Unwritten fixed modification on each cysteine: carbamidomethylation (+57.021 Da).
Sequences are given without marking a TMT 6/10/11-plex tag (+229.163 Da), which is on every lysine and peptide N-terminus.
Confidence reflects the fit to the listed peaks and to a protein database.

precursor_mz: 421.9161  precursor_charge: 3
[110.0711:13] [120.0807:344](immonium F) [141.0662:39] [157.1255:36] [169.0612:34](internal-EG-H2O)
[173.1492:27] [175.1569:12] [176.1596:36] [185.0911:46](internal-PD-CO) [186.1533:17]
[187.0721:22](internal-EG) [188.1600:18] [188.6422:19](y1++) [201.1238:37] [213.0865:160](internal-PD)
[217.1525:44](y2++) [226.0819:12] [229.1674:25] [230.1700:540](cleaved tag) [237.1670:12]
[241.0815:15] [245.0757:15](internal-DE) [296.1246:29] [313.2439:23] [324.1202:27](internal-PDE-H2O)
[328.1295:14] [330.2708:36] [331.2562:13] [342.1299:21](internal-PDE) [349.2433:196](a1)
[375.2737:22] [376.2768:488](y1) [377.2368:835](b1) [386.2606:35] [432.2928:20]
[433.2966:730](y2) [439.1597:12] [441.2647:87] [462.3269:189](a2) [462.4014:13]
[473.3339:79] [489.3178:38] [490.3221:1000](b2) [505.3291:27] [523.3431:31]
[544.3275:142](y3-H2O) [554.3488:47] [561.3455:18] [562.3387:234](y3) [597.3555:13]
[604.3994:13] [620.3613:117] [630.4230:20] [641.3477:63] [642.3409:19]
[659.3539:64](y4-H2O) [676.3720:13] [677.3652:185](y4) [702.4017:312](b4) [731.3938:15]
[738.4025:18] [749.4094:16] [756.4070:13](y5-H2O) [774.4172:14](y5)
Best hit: FLPDEGK [0.99]
Mods: only the fixed ones
Chemical formula: C53[13C]8H96N10[15N]2O16
Bond coverage: 6 of 6
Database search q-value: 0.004
Measured neutral mass: 1262.726 Da

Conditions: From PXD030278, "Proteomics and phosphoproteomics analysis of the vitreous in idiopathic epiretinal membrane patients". The sample was obtained from Homo sapiens. The sample: material: vitreous humor. The enzyme used for digestion was trypsin. Recorded with HCD fragmentation (instrument: Orbitrap Exploris 480).